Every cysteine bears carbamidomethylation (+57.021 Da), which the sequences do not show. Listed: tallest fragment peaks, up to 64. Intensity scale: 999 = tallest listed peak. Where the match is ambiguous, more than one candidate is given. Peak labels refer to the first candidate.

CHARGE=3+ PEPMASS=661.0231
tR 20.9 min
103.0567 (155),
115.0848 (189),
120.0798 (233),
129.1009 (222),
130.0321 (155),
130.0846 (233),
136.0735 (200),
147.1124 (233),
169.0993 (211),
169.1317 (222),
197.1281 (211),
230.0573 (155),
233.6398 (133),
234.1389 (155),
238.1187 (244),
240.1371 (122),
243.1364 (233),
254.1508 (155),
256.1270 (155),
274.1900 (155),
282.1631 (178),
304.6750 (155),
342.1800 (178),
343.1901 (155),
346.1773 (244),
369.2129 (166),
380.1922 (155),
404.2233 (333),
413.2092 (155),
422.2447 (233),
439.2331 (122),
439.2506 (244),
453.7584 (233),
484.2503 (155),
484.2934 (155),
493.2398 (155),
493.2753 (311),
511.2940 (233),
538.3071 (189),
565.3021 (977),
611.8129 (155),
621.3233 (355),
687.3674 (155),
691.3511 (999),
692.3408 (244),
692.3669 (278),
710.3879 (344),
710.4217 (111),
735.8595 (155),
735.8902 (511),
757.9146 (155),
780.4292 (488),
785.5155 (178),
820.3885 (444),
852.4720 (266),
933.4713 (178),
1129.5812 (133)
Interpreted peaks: a_2 = 115.08, F immonium = 120.08, y_1-NH3 = 130.08, y_1 = 147.11, int. AP = 169.10, int. PV = 197.13, b_3 = 240.14, int. LE = 243.14, int. PPF = 342.18, y_6++ = 346.18, int. PASI = 369.21, b_5-H2O = 380.19, int. PPFP = 439.23, b_6-H2O = 493.28, b_6 = 511.29, int. PPFPV = 538.31, y_10++ = 565.30, y_12++ = 687.37, y_6 = 691.35, y_13++ = 735.89, y_7 = 820.39, b_9 = 852.47, y_8 = 933.47, y_10 = 1129.58
Peptide candidates: {"AAPASIPPFPVLEPVTSCK": 0.90}
Calculated monoisotopic mass: 1980.0390 Da; Precursor mass error: +4.3 ppm; Intensity explained: 51%; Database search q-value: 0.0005; Residues the ladder does not order: A1-P3, A4-I6, P8-F9, P10-V11, P14-C18

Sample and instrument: Digestion protease: trypsin. Precursors were fragmented using HCD.